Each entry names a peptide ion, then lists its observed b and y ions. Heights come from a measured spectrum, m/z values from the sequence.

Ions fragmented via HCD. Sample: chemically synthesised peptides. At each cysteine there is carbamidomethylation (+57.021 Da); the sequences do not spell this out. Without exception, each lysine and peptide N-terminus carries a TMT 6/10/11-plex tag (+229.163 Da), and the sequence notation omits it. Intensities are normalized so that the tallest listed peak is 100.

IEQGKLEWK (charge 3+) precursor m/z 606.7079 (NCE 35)
(343.254,52) [b1]|(376.276,50) [y1]|(472.297,48) [b2]|(507.821,39) [b5++]|(562.355,76) [y2]|(564.363,28) [b6++]|(581.373,9) [y5++]|(600.355,22) [b3]|(609.884,33) [y6++]|(628.884,85) [b7++]
(657.377,9) [b4]|(673.913,50) [y7++]|(691.398,37) [y3]|(721.924,26) [b8++]|(738.435,100) [y8++]|(804.482,35) [y4]|(1014.635,4) [b5]|(1218.761,7) [y6]|(1256.761,9) [b7]

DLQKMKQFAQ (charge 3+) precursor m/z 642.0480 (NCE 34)
(147.076,49) [y1]|(218.114,14) [y2]|(345.197,100) [b1]|(365.182,2) [y3]|(458.281,20) [b2]|(472.302,20) [b4++]|(537.823,12) [b5++]|(586.340,19) [b3]|(669.902,10) [y7++]|(716.452,8) [b6++]
(733.931,8) [y8++]|(780.481,8) [b7++]|(790.473,36) [y9++]|(850.498,8) [y5]|(854.015,8) [b8++]|(889.534,7) [b9++]|(943.598,3) [b4]|(981.539,8) [y6]

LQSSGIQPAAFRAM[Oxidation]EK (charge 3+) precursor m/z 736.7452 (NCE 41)
(343.254,71) [b1]|(376.276,41) [y1]|(471.313,45) [b2]|(505.318,29) [y2]|(558.345,21) [b3]|(645.377,22) [b4]|(652.354,2) [y3]|(697.377,2) [y10++]|(702.398,100) [b5]|(723.391,3) [y4]
(743.422,9) [b12++]|(815.482,57) [b6]|(943.541,62) [b7]|(1026.560,3) [y6]|(1111.631,8) [b9]|(1182.668,8) [b10]|(1329.736,12) [b11]|(1832.953,11) [b15]

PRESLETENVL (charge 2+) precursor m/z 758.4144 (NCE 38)
(132.102,3) [y1]|(231.170,8) [y2]|(406.745,2) [b5++]|(471.266,21) [b6++]|(521.790,18) [b7++]|(586.311,67) [b8++]|(612.367,2) [b3]|(643.333,100) [b9++]|(692.867,9) [b10++]|(699.399,2) [b4]
(812.483,3) [b5]|(941.525,11) [b6]|(1042.573,4) [b7]|(1171.616,13) [b8]|(1285.659,15) [b9]

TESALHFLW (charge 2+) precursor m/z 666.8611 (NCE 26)
(205.097,4) [y1]|(318.181,4) [y2]|(434.740,74) [b6++]|(460.260,1) [b2]|(465.250,2) [y3]|(508.274,100) [b7++]|(564.816,69) [b8++]|(602.309,4) [y4]|(618.330,5) [b4]|(731.414,31) [b5]
(868.473,15) [b6]|(1015.541,4) [b7]

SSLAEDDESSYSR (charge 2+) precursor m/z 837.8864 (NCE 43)
(175.119,91) [y1]|(262.151,22) [y2]|(317.202,64) [b1]|(404.234,92) [b2]|(425.214,17) [y3]|(512.246,22) [y4]|(517.318,82) [b3]|(588.355,71) [b4]|(599.278,69) [y5]|(717.398,38) [b5]
(728.321,100) [y6]|(832.425,44) [b6]|(843.348,65) [y7]|(947.452,59) [b7]|(958.375,17) [y8]|(1076.495,15) [b8]|(1087.417,7) [y9]|(1158.455,14) [y10]|(1163.526,6) [b9]|(1250.559,6) [b10]
(1271.539,7) [y11]|(1358.571,9) [y12]

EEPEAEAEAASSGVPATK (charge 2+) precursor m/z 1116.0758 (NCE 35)
(359.213,13) [b1]|(376.276,16) [y1]|(477.323,12) [y2]|(488.255,37) [b2]|(548.361,2) [y3]|(585.308,2) [b3]|(645.413,100) [y4]|(714.351,11) [b4]|(744.482,3) [y5]|(785.388,8) [b5]
(801.503,8) [y6]|(872.452,1) [y16++]|(888.535,7) [y7]|(914.430,15) [b6]|(975.567,9) [y8]|(985.468,8) [b7]|(1046.604,8) [y9]|(1114.510,13) [b8]|(1117.641,8) [y10]|(1185.547,9) [b9]
(1246.684,4) [y11]|(1256.584,9) [b10]|(1317.721,7) [y12]|(1343.616,4) [b11]|(1430.648,2) [b12]|(1446.764,2) [y13]|(1487.670,5) [b13]|(1517.801,2) [y14]|(1586.738,10) [b14]|(1743.896,3) [y16]

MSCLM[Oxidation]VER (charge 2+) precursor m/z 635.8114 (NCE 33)
(175.119,100) [y1]|(304.162,5) [y2]|(361.211,28) [b1]|(403.230,5) [y3]|(448.243,10) [b2]|(550.265,2) [y4]|(608.273,25) [b3]|(721.357,32) [b4]|(823.380,2) [y6]|(868.393,18) [b5]
(910.412,10) [y7]|(967.461,8) [b6]|(1096.504,12) [b7]

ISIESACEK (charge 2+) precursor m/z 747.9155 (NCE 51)
(343.254,91) [b1]|(376.276,27) [y1]|(430.286,100) [b2]|(505.318,7) [y2]|(543.370,17) [b3]|(665.349,7) [y3]|(672.413,27) [b4]|(736.386,2) [y4]|(759.445,10) [b5]|(823.418,2) [y5]
(830.482,2) [b6]

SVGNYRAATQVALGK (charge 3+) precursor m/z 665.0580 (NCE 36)
(317.202,20) [b1]|(376.276,40) [y1]|(433.297,100) [y2]|(453.753,20) [b6++]|(546.381,60) [y3]|(587.335,20) [b4]|(617.418,80) [y4]|(622.388,20) [y10++]|(639.344,40) [b10++]|(688.878,20) [b11++]
(716.487,20) [y5]|(724.396,40) [b12++]

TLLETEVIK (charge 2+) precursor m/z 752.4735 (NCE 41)
(331.218,70) [b1]|(376.276,100) [y1]|(444.302,67) [b2]|(489.360,47) [y2]|(557.386,42) [b3]|(588.428,28) [y3]|(686.429,56) [b4]|(717.471,17) [y4]|(787.476,26) [b5]|(818.518,33) [y5]
(916.519,74) [b6]|(947.561,25) [y6]|(1015.587,47) [b7]|(1060.645,19) [y7]|(1128.671,15) [b8]|(1173.729,13) [y8]